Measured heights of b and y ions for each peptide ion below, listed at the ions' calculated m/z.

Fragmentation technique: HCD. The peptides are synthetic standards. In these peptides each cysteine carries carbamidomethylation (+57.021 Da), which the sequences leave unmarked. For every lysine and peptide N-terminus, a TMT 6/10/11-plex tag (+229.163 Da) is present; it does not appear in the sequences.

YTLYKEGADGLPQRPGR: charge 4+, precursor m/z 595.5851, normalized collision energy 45
175.119 100 y1
232.140 5 y2
329.193 51 y3
355.706 27 y6(2+)
393.234 23 b1
440.759 53 y8(2+)
485.294 3 y4
494.281 39 b2
562.302 7 y11(2+)
564.347 22 b5(2+)
607.365 38 b3
613.353 4 y5
628.868 12 b6(2+)
657.379 16 b7(2+)
692.897 6 b8(2+)
710.406 20 y6
750.411 37 b9(2+)
770.429 24 b4
778.922 20 b10(2+)
805.452 8 y13(2+)
835.464 6 b11(2+)
880.511 12 y8

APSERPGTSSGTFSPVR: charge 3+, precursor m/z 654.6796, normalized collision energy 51
175.119 100 y1
274.187 3 y2
301.207 93 b1
371.240 20 y3
385.722 5 b5(2+)
398.260 7 b2
458.272 11 y4
485.292 21 b3
513.282 3 b8(2+)
556.799 2 b9(2+)
600.315 4 b10(2+)
605.341 8 y5
614.335 18 b4
628.825 6 b11(2+)
679.349 5 b12(2+)
706.388 2 y6
739.373 5 y14(2+)
752.883 2 b13(2+)
763.410 6 y7
850.442 8 y8
937.474 6 y9
1095.543 6 y11
1192.596 10 y12

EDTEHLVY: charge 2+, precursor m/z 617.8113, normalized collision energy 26
281.150 2 y2
421.198 100 b5(2+)
474.240 3 b2
477.740 75 b6(2+)
527.274 35 b7(2+)
531.293 1 y4
575.287 1 b3
704.330 21 b4
841.389 14 b5
954.473 3 b6

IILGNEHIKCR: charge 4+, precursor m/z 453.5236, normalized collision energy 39
175.119 13 y1
314.855 11 y5(3+)
335.150 7 y2
343.254 82 b1
346.707 21 y3(2+)
395.884 2 y7(3+)
403.249 48 y4(2+)
414.891 2 y8(3+)
456.338 100 b2
471.779 48 y5(2+)
503.798 3 b7(2+)
536.300 20 y6(2+)
569.422 13 b3
593.322 15 y7(2+)
621.832 41 y8(2+)
626.444 16 b4
678.374 10 y9(2+)
692.407 3 y3
734.916 2 y10(2+)
740.487 8 b5
805.492 2 y4
869.529 3 b6

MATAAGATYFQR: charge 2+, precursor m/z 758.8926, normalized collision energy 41
175.119 100 y1
303.178 14 y2
361.211 87 b1
432.248 46 b2
450.246 17 y3
533.295 65 b3
604.333 58 b4
613.309 15 y4
675.370 57 b5
714.357 13 y5
732.391 91 b6
785.394 11 y6
803.428 81 b7
842.416 28 y7
904.476 76 b8
913.453 28 y8
984.490 37 y9
1067.539 18 b9
1085.537 36 y10
1156.575 53 y11

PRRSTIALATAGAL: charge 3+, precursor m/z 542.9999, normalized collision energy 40
132.102 63 y1
203.139 21 y2
260.160 2 y3
470.798 2 b6(2+)
506.317 25 b7(2+)
562.859 30 b8(2+)
598.377 44 b9(2+)
648.901 45 b10(2+)
684.420 25 b11(2+)
712.930 100 b12(2+)
726.457 4 b4
748.449 7 b13(2+)

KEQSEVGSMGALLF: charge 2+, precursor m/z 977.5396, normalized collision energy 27
279.170 5 y2
587.428 1 b1
608.851 3 b7(2+)
652.367 9 b8(2+)
716.471 1 b2
717.887 12 b9(2+)
746.398 29 b10(2+)
781.916 100 b11(2+)
838.458 90 b12(2+)
844.529 1 b3
895.000 37 b13(2+)
1060.604 2 b5
1159.672 3 b6
1216.694 1 b7
1303.726 1 b8
1434.766 1 b9
1562.825 1 b11

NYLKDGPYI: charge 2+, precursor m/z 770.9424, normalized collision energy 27
344.213 4 b1
392.218 1 y3
449.239 4 y4
489.313 5 b4(2+)
507.276 3 b2
546.826 100 b5(2+)
575.337 6 b6(2+)
620.361 3 b3
623.863 3 b7(2+)
705.395 20 b8(2+)
921.524 2 y6
1034.608 2 y7
1092.645 3 b5
1197.672 2 y8

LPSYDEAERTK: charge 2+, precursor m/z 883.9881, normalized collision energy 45
343.254 100 b1
376.276 53 y1
440.307 8 b2
477.323 43 y2
481.777 8 y6(2+)
527.339 7 b3
633.424 35 y3
712.865 7 y10(2+)
805.429 25 b5
833.504 30 y5
962.547 43 y6
1424.722 17 y10

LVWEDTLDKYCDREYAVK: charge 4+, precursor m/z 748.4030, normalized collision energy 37
343.254 69 b1
376.276 55 y1
442.323 58 b2
475.344 32 y2
497.798 71 y6(2+)
546.381 32 y3
555.311 9 y7(2+)
597.327 100 y10(3+)
628.402 21 b3
635.327 12 y8(2+)
635.670 11 y11(3+)
673.364 8 y12(3+)
707.047 90 y13(3+)
709.445 23 y4
716.858 14 y9(2+)
718.375 13 b13(3+)
745.389 18 y14(3+)
757.445 18 b4
761.389 4 b14(3+)
779.948 15 b9(2+)
788.403 10 y15(3+)
815.744 4 b15(3+)
838.487 22 y5
850.430 34 y16(3+)
861.479 10 b10(2+)
872.472 67 b5
883.453 42 y17(3+)
895.487 20 y10(2+)
941.495 4 b11(2+)
953.001 10 y11(2+)
973.519 16 b6
994.588 4 y6
999.008 26 b12(2+)
1009.543 4 y12(2+)
1060.067 6 y13(2+)
1086.603 4 b7
1117.580 9 y14(2+)
1182.101 7 y15(2+)
1201.630 32 b8
1275.141 7 y16(2+)
1324.675 3 y17(2+)

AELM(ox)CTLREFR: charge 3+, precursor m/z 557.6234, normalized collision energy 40
175.119 53 y1
226.119 1 y3(2+)
301.207 21 b1
304.169 3 y4(2+)
322.187 100 y2
360.711 11 y5(2+)
411.235 12 y6(2+)
430.250 100 b2
451.230 22 y3
491.250 11 y7(2+)
543.334 76 b3
607.331 2 y4
610.820 2 b8(2+)
675.341 4 b9(2+)
690.369 10 b4
720.415 2 y5
748.876 1 b10(2+)
821.463 2 y6
850.400 1 b5
951.448 1 b6
981.493 3 y7
1064.532 4 b7

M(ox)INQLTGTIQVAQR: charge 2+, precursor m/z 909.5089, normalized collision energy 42
175.119 100 y1
303.178 15 y2
374.215 25 y3
377.206 36 b1
473.283 15 y4
490.290 5 b2
601.342 13 y5
604.333 7 b3
714.426 14 y6
732.391 11 b4
815.473 6 y7
845.475 4 b5
872.495 21 y8
973.543 19 y9
1086.627 12 y10
1214.685 4 y11
1328.728 7 y12
1441.812 5 y13